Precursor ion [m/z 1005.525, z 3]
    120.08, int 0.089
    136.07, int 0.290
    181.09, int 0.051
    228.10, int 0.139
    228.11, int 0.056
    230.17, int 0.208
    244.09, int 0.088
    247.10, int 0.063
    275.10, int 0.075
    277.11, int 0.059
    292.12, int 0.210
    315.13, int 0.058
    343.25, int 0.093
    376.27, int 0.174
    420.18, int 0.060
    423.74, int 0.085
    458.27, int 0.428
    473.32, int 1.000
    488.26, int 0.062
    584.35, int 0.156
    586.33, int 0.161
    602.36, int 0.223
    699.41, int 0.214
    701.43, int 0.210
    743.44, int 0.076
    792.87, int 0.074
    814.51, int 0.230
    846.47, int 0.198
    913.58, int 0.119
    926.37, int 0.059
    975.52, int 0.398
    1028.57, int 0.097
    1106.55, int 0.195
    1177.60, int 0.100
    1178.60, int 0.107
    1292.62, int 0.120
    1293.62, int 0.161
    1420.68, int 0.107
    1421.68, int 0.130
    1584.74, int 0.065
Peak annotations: immonium F 120.08; immonium Y 136.07; whole tag 230.17; int. DQ 244.09; int. FE 277.11; int. QY 292.12; int. ADQ 315.13; b1 343.25; y1 376.27; int. QYQ 420.18; b2 458.27; y2 473.32; y3-H2O 584.35; b3 586.33; y3 602.36; b4 699.41; y4 701.43; y5 814.51; b5 846.47; y6 913.58; b6 975.52; b7 1106.55; b8 1177.60; b8 isotope 1178.60; b9 1292.62; b9 isotope 1293.62; b10 1420.68; b10 isotope 1421.68
First choice: (tmt)-LDQLFEMADQYQYQVVLVEPK(tmt)
How sure: 99%
Mods: a TMT 6/10/11-plex tag on the N-terminus and a TMT 6/10/11-plex tag on K21
Formula: C133[13C]8H218N28[15N]2O40S
Calculated monoisotopic mass: 3013.5876 Da
Share of listed intensity explained: 86%
Bond coverage: 16 of 20
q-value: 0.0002
Precursor neutral mass: 3013.553 Da

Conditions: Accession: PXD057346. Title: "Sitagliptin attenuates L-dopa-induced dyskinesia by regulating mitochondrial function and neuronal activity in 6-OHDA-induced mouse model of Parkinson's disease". The sample comes from Mus musculus. The peptides result from digestion with trypsin. These are HCD spectra acquired on Orbitrap Exploris 240.